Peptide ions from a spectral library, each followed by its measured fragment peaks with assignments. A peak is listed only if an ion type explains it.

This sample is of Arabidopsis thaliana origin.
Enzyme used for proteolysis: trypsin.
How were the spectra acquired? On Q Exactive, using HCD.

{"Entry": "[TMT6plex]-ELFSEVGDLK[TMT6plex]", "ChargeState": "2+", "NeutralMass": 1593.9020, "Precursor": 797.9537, "mz": [120.080, 230.169, 331.215, 359.210, 376.274, 444.300, 472.293, 489.357, 591.367, 604.377, 619.362, 661.405, 678.398, 706.398, 760.475, 789.453, 807.442, 835.437, 889.511, 934.507, 976.548, 991.533, 992.526, 1106.559, 1123.616], "y": [12, 100, 28, 71, 39, 16, 43, 76, 7, 7, 23, 26, 5, 13, 13, 11, 10, 29, 5, 10, 11, 5, 6, 23, 6], "assignment": ["imm. F", "cleaved tag", "a1", "b1", "y1", "a2", "b2", "y2", "a3", "y3", "b3", "y4", "a4", "b4", "y5", "precursor-NH3²⁺", "a5", "b5", "y6", "b6", "y7", "b7", "b7 13C", "b8", "y8"]}
Chance of being right: 99%